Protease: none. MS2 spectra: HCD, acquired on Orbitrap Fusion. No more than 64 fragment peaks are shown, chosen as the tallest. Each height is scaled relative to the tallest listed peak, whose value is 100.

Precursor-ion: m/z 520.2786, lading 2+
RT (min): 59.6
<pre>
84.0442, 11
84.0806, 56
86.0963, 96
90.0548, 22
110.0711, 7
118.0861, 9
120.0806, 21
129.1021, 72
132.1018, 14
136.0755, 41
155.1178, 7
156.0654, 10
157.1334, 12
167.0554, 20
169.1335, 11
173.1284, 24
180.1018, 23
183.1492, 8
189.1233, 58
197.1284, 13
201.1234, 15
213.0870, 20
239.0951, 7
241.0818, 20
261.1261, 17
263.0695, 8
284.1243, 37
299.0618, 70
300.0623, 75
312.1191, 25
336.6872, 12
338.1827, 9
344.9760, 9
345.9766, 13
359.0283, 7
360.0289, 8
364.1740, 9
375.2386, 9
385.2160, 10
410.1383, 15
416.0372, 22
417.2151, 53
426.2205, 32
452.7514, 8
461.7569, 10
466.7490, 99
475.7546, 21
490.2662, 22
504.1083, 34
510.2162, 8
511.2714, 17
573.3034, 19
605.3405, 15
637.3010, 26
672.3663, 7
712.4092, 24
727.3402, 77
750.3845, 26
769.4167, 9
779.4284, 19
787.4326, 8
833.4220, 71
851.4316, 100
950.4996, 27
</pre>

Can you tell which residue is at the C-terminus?
Alanine, symbol A.

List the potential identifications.
1) KVFDM[+15.9949]LTVA 99%

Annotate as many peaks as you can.
ion	m/z
K-NH3 immonium	84.0806
L/I immonium	86.0963
y1	90.0548
F immonium	120.0806
TV-CO internal	173.1284
y2	189.1233
TV internal	201.1234
M[+15.9949]L internal	261.1261
DM[+15.9949] internal	263.0695
b3	375.2386
FDM[+15.9949] internal	410.1383
b7-H2O++	417.2151
b7++	426.2205
b8-H2O++	466.7490
b8++	475.7546
b4	490.2662
p-H2O++	511.2714
b5-CH4SO	573.3034
b5	637.3010
b6	750.3845
b7-CH4SO	787.4326
b7-H2O	833.4220
b7	851.4316
b8	950.4996

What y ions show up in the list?
y1 and y2.

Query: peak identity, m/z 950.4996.
The peak at m/z 950.4996 is the ion b8, which here means the first 8 residues (KVFDMLTV), charge 1+.

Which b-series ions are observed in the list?
b3, b4, b5, b6, b7 and b8.